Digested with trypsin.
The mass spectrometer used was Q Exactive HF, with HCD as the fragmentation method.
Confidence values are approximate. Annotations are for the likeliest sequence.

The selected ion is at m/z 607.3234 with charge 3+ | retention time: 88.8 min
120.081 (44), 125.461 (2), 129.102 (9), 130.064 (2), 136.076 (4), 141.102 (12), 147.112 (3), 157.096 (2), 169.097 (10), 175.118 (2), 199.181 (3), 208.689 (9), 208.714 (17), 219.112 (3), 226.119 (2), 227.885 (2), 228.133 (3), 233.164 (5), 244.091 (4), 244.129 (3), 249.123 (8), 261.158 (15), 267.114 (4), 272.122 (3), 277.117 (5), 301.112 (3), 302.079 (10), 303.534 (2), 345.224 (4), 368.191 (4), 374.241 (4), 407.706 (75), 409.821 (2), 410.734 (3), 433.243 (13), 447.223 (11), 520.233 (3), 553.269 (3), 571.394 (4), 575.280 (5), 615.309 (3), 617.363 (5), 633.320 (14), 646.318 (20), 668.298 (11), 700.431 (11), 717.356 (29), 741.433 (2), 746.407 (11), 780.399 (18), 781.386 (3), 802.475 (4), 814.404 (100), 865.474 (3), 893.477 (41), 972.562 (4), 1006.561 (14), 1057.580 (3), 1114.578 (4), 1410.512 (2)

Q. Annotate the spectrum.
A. y1 = 147.112 | y4 = 447.223 | y5 = 575.280 | y6 = 646.318 | y7 = 717.356 | y8 = 814.404 | y8²⁺ = 407.706 | b2 = 277.117 | b4 = 520.233 | b5 = 633.320 | b6 = 780.399 | b7 = 893.477 | b8 = 1006.561 | y1-H2O = 129.102 | y2-H2O = 244.129 | b5-H2O = 615.309 | a2 = 249.123 | int(PA-CO) = 141.102 | int(PA) = 169.097 | int(LF-CO) = 233.164 | int(LF) = 261.158 | int(NAD) = 301.112 | int(PAAQ) = 368.191 | int(LFL) = 374.241 | int(PAAQNA) = 553.269 | imm F = 120.081

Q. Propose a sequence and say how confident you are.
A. FEDKLFLLPAAQNADK [very high, 99%]

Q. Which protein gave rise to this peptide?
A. Septum site-determining protein MinD (BSQ50_04120, A0A3S6R043, Liquorilactobacillus nagelii), residues 80 to 95; the same sequence is also encoded elsewhere (other genes: 1).